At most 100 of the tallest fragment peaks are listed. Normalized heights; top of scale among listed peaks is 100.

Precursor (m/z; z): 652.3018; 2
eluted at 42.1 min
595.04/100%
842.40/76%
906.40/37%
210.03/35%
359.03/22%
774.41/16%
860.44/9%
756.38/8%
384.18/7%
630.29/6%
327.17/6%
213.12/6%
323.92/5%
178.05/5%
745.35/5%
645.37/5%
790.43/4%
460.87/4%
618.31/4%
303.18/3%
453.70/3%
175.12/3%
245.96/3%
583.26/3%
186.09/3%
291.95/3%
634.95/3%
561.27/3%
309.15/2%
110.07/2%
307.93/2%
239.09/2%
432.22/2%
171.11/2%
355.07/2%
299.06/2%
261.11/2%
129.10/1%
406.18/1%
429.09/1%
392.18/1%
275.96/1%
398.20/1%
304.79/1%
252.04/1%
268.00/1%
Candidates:
1. [Formyl]-LANAPTM[Oxidation]EEQR | 0.85
Mass error: +1.3 ppm; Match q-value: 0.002; From protein: Betaine lipid synthase (BTA1, Q6DN05); Residues the ladder does not order: L1-A2, P5-M7
Fragment annotation: 175.12 y1; 303.18 y2; 432.22 y3; 561.27 y4; 906.40 y7; 453.70 y7++; 213.12 b2; 327.17 b3; 398.20 b4; 745.35 y6-CH4SO; 842.40 y7-CH4SO; 309.15 b3-H2O

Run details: The sample comes from Chlamydomonas reinhardtii. The sample: material: isolated lipid droplets; treatment: nitrogen starvation; genotype: abhd1-2 knockout. Peptides were produced with trypsin as the protease. The data come from Q Exactive HF.